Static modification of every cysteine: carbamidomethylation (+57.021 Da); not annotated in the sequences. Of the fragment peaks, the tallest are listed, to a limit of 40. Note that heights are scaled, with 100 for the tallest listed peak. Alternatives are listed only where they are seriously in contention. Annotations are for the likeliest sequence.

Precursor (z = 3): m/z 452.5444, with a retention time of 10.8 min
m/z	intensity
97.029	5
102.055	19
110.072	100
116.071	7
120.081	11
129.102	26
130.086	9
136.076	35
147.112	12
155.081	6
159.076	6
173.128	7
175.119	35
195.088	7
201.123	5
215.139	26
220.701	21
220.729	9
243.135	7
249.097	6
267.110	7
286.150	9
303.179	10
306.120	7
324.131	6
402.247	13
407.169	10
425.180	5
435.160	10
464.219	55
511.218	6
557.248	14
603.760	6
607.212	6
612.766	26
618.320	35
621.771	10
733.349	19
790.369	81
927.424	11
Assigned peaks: imm(H) = 110.072, y7 = 790.369, y8++ = 464.219, y5 = 618.320, y1 = 175.119, y11-H2O++ = 612.766, a2 = 215.139, imm(E) = 102.055, y6 = 733.349, y10++ = 557.248, y3 = 402.247, y8 = 927.424, y2 = 303.179, y11++ = 621.771, y2-NH3 = 286.150, GEH-H2O internal = 306.120, HG internal = 195.088, b2 = 243.135, EH internal = 267.110, EH-H2O internal = 249.097, GEH internal = 324.131
Interpretation: IEGEHGDSEVQR
Confidence: confident, 99%
Close rivals: none close
Monoisotopic mass: 1354.6113 Da
Precursor mass error: +0.0 ppm
Matched intensity: 71%
Cleavages seen: 9 of 11
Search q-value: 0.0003
Precursor neutral mass: 1354.611 Da
Stretches of unproven order: G3-E4, S8-E9

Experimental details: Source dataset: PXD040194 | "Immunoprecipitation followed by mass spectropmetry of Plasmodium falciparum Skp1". Sample origin: Plasmodium falciparum 3D7. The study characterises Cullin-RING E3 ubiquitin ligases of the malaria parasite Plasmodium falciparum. Digested with trypsin. Instrument used: Q Exactive HF. Fragmentation used: HCD.